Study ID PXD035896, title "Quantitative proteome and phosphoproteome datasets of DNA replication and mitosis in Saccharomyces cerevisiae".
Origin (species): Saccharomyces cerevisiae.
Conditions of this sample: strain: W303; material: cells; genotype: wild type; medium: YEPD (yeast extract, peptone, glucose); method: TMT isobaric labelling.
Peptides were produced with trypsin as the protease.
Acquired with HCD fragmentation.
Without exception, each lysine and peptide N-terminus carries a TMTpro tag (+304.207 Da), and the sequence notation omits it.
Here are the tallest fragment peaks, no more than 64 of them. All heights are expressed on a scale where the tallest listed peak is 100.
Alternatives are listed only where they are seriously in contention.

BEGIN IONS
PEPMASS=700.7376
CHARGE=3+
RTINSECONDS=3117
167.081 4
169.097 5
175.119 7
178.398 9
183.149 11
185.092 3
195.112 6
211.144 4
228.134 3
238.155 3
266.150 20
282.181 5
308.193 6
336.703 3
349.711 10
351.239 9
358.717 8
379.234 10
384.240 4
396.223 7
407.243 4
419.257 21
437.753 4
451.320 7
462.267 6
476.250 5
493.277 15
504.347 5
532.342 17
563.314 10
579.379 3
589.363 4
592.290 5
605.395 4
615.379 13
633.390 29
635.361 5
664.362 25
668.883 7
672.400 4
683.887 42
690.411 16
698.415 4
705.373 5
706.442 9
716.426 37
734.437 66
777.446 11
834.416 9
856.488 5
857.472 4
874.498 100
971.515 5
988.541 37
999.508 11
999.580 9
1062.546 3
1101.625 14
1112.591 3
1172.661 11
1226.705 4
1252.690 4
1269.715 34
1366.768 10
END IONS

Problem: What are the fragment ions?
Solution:
m/z 175.119: y1
m/z 462.267: y4
m/z 563.314: y5
m/z 664.362: y6
m/z 777.446: y7
m/z 874.498: y8
m/z 437.753: y8(2+)
m/z 988.541: y9
m/z 1101.625: y10
m/z 1172.661: y11
m/z 1269.715: y12
m/z 635.361: y12(2+)
m/z 1366.768: y13
m/z 683.887: y13(2+)
m/z 419.257: b1
m/z 532.342: b2
m/z 633.390: b3
m/z 734.437: b4
m/z 999.580: b7
m/z 1226.705: b9
m/z 856.488: y8-18
m/z 857.472: y8-17
m/z 971.515: y9-17
m/z 1252.690: y12-17
m/z 615.379: b3-18
m/z 716.426: b4-18
m/z 504.347: a2
m/z 605.395: a3
m/z 706.442: a4
m/z 169.097: PA internal
m/z 183.149: PL-28 internal
m/z 195.112: PP internal
m/z 211.144: PL internal
m/z 228.134: LN internal
m/z 266.150: PPA internal
m/z 282.181: PAL internal
m/z 379.234: PPAL internal
m/z 396.223: PALN internal
m/z 493.277: PPALN internal

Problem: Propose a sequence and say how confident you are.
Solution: NLTTPPALNPLTTSISR
Certainty: confident
Could also be: none

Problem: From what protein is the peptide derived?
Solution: Uncharacterized protein YBR197C (YBR197C, P38306), residues 66 to 82.

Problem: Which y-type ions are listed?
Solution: y1, y4, y5, y6, y7, y8, y9, y10, y11, y12 and y13.